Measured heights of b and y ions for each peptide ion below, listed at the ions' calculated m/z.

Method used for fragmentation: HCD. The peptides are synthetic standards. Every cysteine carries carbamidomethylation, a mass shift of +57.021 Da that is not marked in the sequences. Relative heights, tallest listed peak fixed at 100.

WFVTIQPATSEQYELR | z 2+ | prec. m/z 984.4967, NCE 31
175.119	3	y1
288.203	5	y2
334.155	32	b2
433.223	9	b3
534.271	6	b4
580.309	2	y4
597.293	1	y10++
647.355	3	b5
708.367	5	y5
837.410	2	y6
924.442	5	y7
1025.490	4	y8
1096.527	4	y9
1193.580	100	y10
1260.626	2	b11
1321.638	34	y11
1434.722	12	y12
1535.770	15	y13
1634.838	5	y14

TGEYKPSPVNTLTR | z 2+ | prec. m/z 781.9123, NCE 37
159.076	15	b2
175.119	4	y1
288.119	38	b3
389.251	1	y3
400.735	2	y7++
451.182	3	b4
490.298	1	y4
556.825	3	y10++
604.341	3	y5
703.410	1	y6
800.462	9	y7
887.495	7	y8
984.547	100	y9
1112.642	6	y10
1275.706	2	y11

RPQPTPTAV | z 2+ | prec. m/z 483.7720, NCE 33
118.086	44	y1
189.123	42	y2
240.140	3	b4++
254.161	25	b2
290.171	2	y3
290.664	24	b5++
339.190	2	b6++
382.220	27	b3
387.224	17	y4
389.714	5	b7++
425.233	1	b8++
479.272	3	b4
580.320	100	b5
778.421	79	b7
849.458	56	b8

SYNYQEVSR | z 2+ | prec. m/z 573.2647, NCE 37
175.119	25	y1
251.103	38	b2
262.151	26	y2
361.219	32	y3
365.146	13	b3
490.262	50	y4
528.209	3	b4
618.321	65	y5
781.384	66	y6
895.427	100	y7
1058.490	1	y8

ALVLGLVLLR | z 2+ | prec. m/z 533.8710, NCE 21
175.119	4	y1
185.128	42	b2
284.197	66	b3
288.203	10	y2
392.276	4	y7++
397.281	25	b4
401.287	13	y3
441.810	27	y8++
454.302	9	b5
498.352	3	y9++
500.355	22	y4
567.386	9	b6
613.440	13	y5
666.455	8	b7
670.461	100	y6
779.539	5	b8
783.545	69	y7
882.614	35	y8

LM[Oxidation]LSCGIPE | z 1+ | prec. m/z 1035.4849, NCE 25
245.113	10	y2
261.127	7	b2
374.211	9	b3
461.243	6	b4
575.249	2	y5
621.273	5	b5
678.295	39	b6
775.365	2	y7
791.379	100	b7
888.432	2	b8

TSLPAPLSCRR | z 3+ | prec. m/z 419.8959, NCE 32
175.119	15	y1
189.087	11	b2
394.713	39	y6++
430.232	14	y7++
478.758	100	y8++
535.300	16	y9++
578.283	1	y4
578.816	8	y10++
788.420	3	y6

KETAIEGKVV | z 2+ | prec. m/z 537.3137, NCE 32
118.086	8	y1
217.155	54	y2
258.145	22	b2
345.250	8	y3
359.193	12	b3
402.271	20	y4
429.240	14	b8++
430.230	18	b4
478.774	100	b9++
531.314	20	y5
543.314	50	b5
644.398	14	y6
672.356	50	b6
715.435	10	y7
729.378	54	b7
816.483	30	y8
857.473	88	b8
945.525	20	y9
956.541	6	b9

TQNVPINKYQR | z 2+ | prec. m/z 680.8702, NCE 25
175.119	4	y1
230.114	30	b2
303.178	1	y2
344.156	27	b3
443.225	25	b4
459.761	6	y7++
466.241	3	y3
509.296	1	y8++
566.317	11	y9++
594.336	1	y4
630.346	3	y10++
708.379	3	y5
821.463	2	y6
918.516	100	y7
1017.584	7	y8
1131.627	17	y9

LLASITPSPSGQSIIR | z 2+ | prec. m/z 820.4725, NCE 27
175.119	3	y1
227.175	11	b2
288.203	1	y2
298.213	5	b3
385.245	10	b4
498.329	2	b5
521.288	9	y10++
571.812	10	y11++
599.376	7	b6
707.388	1	y14++
857.484	10	y8
944.516	4	y9
1041.569	100	y10
1142.616	50	y11
1255.700	7	y12
1342.733	6	y13
1413.770	5	y14